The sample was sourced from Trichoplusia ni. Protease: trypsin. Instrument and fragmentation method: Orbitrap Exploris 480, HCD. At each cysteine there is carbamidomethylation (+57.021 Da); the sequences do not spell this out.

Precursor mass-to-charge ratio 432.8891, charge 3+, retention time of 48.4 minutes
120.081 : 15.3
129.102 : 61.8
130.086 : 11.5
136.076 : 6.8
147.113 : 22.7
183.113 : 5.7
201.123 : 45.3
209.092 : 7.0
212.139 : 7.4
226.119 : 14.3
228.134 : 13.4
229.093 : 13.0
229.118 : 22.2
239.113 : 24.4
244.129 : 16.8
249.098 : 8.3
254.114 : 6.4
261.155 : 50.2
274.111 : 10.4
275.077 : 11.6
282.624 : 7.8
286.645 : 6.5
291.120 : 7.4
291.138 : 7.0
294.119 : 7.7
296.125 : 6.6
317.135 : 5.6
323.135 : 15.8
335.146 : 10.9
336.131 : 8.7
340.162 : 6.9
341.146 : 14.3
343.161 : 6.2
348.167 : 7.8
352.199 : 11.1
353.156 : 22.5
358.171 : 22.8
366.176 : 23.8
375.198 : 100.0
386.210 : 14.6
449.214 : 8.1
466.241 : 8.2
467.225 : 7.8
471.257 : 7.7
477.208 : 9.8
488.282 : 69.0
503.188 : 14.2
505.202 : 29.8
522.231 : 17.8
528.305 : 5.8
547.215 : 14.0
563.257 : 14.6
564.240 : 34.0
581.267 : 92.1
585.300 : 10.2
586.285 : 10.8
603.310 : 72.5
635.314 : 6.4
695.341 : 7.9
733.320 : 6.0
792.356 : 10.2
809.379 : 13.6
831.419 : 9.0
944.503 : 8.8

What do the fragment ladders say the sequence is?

The neutral mass is 1295.645 Da for the 3+ precursor at m/z 432.8891.

The y series is read from the C-terminus and starts from water plus a proton (19.018):
y1 147.113: +128.095 = K
y2 261.155: +114.042 = N
y3 375.198: +114.043 = N
y4 488.282: +113.084 = L/I
y5 603.310: +115.028 = D
y7 831.419: +228.109 = a gap that could be D + L/I, or E + V, or M + P
y8 944.503: +113.084 = L/I
From the final y ion to the whole peptide (MH+): 352.15 = residues left unassigned

The b series goes from the N-terminus, and its starting value is a proton (1.007):
b 353.156: +352.149 = residues left unassigned
b 466.241: +113.085 = L/I
b 581.267: +115.026 = D
b 809.379: +228.112 = a gap that could be D + L/I, or E + V, or M + P

Joining the ladders at b 581.267 and y 603.310: 113.08 = L/I

From these steps alone: <gap 352.149>LDLDLNNK. Any L could be I.

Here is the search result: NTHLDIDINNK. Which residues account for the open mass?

352.149 Da is NTH, whose residues add up to 352.150.
The whole peptide comes to 1295.647 Da, against 1295.645 measured.

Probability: 0.99
Peaks accounted for: [(129.102, "y(1)-H2O"), (130.086, "y(1)-NH3"), (147.113, "y(1)"), (201.123, "int LD-CO"), (228.134, "int IN"), (229.093, "int NN"), (229.118, "int LD"), (239.113, "int TH"), (244.129, "y(2)-NH3"), (261.155, "y(2)"), (282.624, "b(5)-NH3²⁺"), (291.138, "b(5)²⁺"), (335.146, "b(3)-H2O"), (336.131, "b(3)-NH3"), (343.161, "int DIN"), (352.199, "int THL"), (353.156, "b(3)"), (358.171, "y(3)-NH3"), (366.176, "int HLD"), (375.198, "y(3)"), (449.214, "b(4)-NH3"), (466.241, "b(4)"), (467.225, "int THLD"), (471.257, "y(4)-NH3"), (488.282, "y(4)"), (563.257, "b(5)-H2O"), (564.240, "b(5)-NH3"), (581.267, "b(5)"), (585.300, "y(5)-H2O"), (586.285, "y(5)-NH3"), (603.310, "y(5)"), (792.356, "b(7)-NH3"), (809.379, "b(7)"), (831.419, "y(7)"), (944.503, "y(8)")]